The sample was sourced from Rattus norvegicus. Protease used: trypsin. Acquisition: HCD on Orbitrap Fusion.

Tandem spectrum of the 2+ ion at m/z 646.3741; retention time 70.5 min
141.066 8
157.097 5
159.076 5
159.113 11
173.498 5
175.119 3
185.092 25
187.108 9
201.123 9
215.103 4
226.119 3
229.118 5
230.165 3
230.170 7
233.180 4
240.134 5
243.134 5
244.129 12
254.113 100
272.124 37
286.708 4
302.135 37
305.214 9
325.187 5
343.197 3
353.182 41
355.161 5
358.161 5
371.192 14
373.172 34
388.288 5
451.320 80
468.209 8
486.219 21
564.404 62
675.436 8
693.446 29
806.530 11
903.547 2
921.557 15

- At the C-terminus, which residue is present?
  Lysine (K).

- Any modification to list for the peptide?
  Yes. On the peptide: acetylation on the N-terminus and a TMTpro tag on K9.

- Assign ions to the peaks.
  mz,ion
451.320,y1 +K(+304.21)
564.404,y2 +L
693.446,y3 +E
806.530,y4 +L
921.557,y5 +D
185.092,b2 +(+42.01)-AA
272.124,b3 +S
371.192,b4 +V
486.219,b5 +D
675.436,y3-18
903.547,y5-18
254.113,b3-18
353.182,b4-18
468.209,b5-18
157.097,a2
244.129,a3
343.197,a4
141.066,AS-18 internal
159.076,AS internal
159.113,SV-28 internal
187.108,SV internal
201.123,DL-28 internal
215.103,VD internal
229.118,DL internal
243.134,LE internal
302.135,SVD internal
358.161,DLE internal
373.172,ASVD internal
305.214,tag ion

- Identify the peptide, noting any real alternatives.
  (+42.01)-AASVDLELK(+304.21)
Estimated confidence: almost certain

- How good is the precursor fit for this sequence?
  The theoretical m/z is 646.3751, which gives an error of -1.5 ppm.

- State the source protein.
  Prefoldin subunit 1 (Pfdn1, A0A8I6A4I0), residues 2 to 10.